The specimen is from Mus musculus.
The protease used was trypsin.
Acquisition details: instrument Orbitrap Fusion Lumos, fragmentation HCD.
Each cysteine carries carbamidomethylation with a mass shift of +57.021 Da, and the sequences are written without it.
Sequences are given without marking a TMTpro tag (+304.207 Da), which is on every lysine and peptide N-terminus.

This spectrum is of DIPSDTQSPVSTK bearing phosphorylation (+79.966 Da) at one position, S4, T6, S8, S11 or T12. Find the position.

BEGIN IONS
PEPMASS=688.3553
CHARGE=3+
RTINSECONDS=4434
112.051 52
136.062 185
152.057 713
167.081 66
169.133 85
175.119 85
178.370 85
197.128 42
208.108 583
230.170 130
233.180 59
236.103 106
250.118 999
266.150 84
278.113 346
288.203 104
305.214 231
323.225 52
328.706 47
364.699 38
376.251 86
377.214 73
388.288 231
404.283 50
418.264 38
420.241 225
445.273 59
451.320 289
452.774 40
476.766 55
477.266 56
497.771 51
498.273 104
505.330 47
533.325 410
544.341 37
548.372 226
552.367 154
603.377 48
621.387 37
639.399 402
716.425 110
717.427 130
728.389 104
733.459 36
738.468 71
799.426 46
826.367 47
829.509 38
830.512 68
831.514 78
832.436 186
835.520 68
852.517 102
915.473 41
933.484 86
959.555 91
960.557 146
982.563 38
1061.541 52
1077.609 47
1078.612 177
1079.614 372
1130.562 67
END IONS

The site is S8: DIPSDTQS[Phospho]PVSTK. The ion evidence from b6 at 933.484 and b7 at 1061.541 matches a modified S8 and not a modification on T6. When tested against y3 at 639.399, y4 at 738.468 and y5 at 835.520, the placement at S8 holds and the placement at S11 does not. S8 accounts for b5 at 832.436, b6 at 933.484 and b7 at 1061.541, which S4 cannot do.

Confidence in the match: very strong
Marked peaks:
* 533.33 = b2
* 639.40 = y3
* 451.32 = y1
* 305.21 = whole tag
* 420.24 = b1
* 832.44 = b5
* 552.37 = y2
* 933.48 = b6
* 738.47 = y4
* 835.52 = y5
* 1061.54 = b7
* 505.33 = a2
* 915.47 = b6-H2O
* 452.77 = y6-H3PO4++
* 418.26 = y5++
* 621.39 = y3-H2O